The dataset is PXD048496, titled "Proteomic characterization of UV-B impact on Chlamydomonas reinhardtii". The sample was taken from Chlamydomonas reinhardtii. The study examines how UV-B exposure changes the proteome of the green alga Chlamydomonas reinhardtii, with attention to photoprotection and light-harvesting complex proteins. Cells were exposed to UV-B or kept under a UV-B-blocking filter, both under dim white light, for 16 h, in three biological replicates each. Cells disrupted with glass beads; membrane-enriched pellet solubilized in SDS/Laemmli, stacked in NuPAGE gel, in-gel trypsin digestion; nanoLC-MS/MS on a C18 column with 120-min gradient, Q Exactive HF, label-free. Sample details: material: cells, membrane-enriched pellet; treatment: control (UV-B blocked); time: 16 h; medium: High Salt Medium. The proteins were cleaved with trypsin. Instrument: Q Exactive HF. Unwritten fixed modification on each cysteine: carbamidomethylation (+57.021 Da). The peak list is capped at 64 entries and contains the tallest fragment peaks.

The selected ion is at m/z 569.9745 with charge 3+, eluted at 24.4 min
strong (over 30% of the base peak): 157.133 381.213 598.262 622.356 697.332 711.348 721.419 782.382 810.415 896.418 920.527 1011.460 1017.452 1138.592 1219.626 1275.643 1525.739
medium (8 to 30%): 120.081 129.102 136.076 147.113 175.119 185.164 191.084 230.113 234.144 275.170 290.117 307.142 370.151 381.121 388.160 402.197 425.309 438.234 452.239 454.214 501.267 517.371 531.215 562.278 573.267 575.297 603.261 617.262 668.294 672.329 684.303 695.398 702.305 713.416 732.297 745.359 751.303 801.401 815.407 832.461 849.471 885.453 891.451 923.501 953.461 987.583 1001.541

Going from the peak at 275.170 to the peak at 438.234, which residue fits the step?
The distance between the peaks is 163.064, which fits the residue mass of tyrosine (Y), 163.063.

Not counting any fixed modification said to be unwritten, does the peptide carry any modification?
No, none.

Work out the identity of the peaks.
147.113: y_1 +K
275.170: y_3 +GA
438.234: y_4 +Y
598.262: y_5 +C
711.348: y_6 +I
782.382: y_7 +A
896.418: y_8 +N
713.416: b_7
129.102: y_1-H2O
695.398: b_7-H2O
185.164: a_2
381.121: int(CYG)
402.197: int(KDSA)
136.076: Y immonium

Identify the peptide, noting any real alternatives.
LVVKDSAVNAICYGAK 0.99

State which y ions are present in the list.
y1, y3, y4, y5, y6, y7 and y8.

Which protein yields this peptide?
Uncharacterized protein (CHLRE_03g172950v5, A0A2K3DX78), residues 302 to 317.

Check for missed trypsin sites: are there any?
missed=1; after K4.

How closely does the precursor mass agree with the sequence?
The m/z calculates to 569.9748, so the error is -0.5 ppm.